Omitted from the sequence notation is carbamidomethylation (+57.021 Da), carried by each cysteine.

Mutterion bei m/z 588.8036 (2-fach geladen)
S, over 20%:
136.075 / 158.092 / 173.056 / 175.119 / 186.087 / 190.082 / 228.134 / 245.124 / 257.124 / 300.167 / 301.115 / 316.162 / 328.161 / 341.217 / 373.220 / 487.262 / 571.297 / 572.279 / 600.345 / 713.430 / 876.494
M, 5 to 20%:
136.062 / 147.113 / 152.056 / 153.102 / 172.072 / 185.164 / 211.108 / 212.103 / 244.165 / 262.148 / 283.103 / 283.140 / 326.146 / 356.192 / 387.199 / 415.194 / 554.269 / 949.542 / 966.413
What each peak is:
136.08  imm(Y)
158.09  y1-NH3
173.06  b2
175.12  y1
186.09  int. GQ
212.10  int. NP
228.13  int. LN
283.10  b3-H2O
301.12  b3
341.22  int. LLN
356.19  y3-NH3
373.22  y3
487.26  y4
600.35  y5
713.43  y6
876.49  y7
Interpretation: DGQYLLNPTR
Confidence: confident, 99%
Modified residues: none | Elemental formula: C51H81N15O17 | Calculated monoisotopic mass: 1175.5935 Da | Share of listed intensity explained: 55% | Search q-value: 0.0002 | Measured neutral mass: 1175.593 Da | Stretches of unproven order: D1-G2, P8-T9

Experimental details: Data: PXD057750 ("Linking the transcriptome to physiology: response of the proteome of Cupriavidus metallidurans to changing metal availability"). organism=Cupriavidus metallidurans CH34. The sample: medium: Tris-buffered mineral salt medium with sodium gluconate. Proteins were subjected to digestion with trypsin. Instrument: Orbitrap Exploris 480 (fragmentation by HCD).